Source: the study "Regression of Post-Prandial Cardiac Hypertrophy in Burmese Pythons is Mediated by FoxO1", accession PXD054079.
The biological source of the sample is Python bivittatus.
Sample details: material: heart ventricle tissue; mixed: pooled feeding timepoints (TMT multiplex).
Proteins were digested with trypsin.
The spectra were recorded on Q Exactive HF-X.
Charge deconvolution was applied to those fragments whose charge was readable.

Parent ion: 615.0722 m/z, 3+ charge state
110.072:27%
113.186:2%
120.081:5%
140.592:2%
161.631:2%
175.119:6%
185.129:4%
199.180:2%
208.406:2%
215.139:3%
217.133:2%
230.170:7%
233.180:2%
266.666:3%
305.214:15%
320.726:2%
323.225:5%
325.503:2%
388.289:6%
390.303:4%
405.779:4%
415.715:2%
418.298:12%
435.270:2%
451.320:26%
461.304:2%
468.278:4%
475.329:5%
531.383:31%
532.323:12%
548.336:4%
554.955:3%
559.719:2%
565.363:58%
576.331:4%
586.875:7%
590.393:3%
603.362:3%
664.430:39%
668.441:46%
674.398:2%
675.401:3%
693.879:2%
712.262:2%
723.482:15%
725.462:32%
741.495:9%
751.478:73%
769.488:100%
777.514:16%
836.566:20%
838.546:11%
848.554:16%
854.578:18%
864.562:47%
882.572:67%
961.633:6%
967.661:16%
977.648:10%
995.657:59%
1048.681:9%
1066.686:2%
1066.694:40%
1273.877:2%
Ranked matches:
1. [TMTpro]-ILHTLLALVNK[TMTpro] - 0.99
Modifications: a TMTpro tag on the N-terminus and a TMTpro tag on K11 | Theoretical neutral mass: 1842.1952 Da | Protein: Neurofibromin (NF1, A0A9F2MVJ9) | Position in protein: 2411-2421 | Organism: Python bivittatus | Stretches of unproven order: none
Ions assigned:
110.072:27% = imm(H)
113.186:2% = ?
120.081:5% = ?
140.592:2% = ?
161.631:2% = ?
175.119:6% = ?
185.129:4% = LA internal
199.180:2% = ?
208.406:2% = ?
215.139:3% = TL internal
217.133:2% = ?
230.170:7% = ?
233.180:2% = ?
266.666:3% = ?
305.214:15% = whole tag
320.726:2% = ?
323.225:5% = ?
325.503:2% = ?
388.289:6% = ?
390.303:4% = a(1)
405.779:4% = ?
415.715:2% = ?
418.298:12% = b(1)
435.270:2% = ?
451.320:26% = y(1)
461.304:2% = ?
468.278:4% = ?
475.329:5% = ?
531.383:31% = b(2)
532.323:12% = ?
548.336:4% = y(2)-NH3
554.955:3% = ?
559.719:2% = ?
565.363:58% = y(2)
576.331:4% = ?
586.875:7% = ?
590.393:3% = b(8)^2+
603.362:3% = ?
664.430:39% = y(3)
668.441:46% = b(3)
674.398:2% = ?
675.401:3% = ?
693.879:2% = ?
712.262:2% = ?
723.482:15% = ?
725.462:32% = ?
741.495:9% = a(4)
751.478:73% = b(4)-H2O
769.488:100% = b(4)
777.514:16% = y(4)
836.566:20% = ?
838.546:11% = ?
848.554:16% = y(5)
854.578:18% = a(5)
864.562:47% = b(5)-H2O
882.572:67% = b(5)
961.633:6% = y(6)
967.661:16% = a(6)
977.648:10% = b(6)-H2O
995.657:59% = b(6)
1048.681:9% = b(7)-H2O
1066.686:2% = ?
1066.694:40% = b(7)
1273.877:2% = ?